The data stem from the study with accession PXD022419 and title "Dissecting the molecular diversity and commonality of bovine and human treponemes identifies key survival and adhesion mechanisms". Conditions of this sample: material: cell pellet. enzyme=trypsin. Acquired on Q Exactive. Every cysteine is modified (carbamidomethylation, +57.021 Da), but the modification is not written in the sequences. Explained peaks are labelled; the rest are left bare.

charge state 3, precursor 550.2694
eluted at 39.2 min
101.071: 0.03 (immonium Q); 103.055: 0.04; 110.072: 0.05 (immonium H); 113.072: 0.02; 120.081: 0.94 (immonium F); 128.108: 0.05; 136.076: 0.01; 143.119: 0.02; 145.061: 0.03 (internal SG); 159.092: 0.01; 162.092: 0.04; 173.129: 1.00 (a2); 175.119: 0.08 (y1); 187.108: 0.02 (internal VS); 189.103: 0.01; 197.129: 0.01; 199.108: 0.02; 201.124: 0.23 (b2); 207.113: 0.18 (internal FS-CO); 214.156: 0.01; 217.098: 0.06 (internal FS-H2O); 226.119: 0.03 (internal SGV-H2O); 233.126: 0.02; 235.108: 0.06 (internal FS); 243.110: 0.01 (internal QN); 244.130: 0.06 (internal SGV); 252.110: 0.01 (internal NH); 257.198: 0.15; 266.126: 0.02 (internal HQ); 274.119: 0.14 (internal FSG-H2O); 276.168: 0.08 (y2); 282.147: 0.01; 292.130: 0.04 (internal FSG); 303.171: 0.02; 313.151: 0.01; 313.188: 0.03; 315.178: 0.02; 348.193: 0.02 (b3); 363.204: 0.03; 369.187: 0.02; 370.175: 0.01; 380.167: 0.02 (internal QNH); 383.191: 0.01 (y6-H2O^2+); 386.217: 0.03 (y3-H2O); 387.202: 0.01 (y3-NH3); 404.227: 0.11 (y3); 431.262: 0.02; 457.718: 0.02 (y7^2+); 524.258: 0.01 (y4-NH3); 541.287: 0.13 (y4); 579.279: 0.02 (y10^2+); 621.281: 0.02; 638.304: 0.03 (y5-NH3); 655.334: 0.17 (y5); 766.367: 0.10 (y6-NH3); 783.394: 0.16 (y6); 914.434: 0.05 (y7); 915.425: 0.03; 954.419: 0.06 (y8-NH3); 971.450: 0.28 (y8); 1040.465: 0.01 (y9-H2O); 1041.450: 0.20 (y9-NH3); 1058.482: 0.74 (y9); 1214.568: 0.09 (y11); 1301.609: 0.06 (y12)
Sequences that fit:
1. SLFSGVSGMQNHQTR (prob. 99%)
Mods: none
Formula: C68H109N23O23S
Calculated mass: 1647.7787 Da
Intensity explained: 90%
Cleavages seen: 13 of 14
Neutral mass: 1647.786 Da
Order taken from the database: S1-L2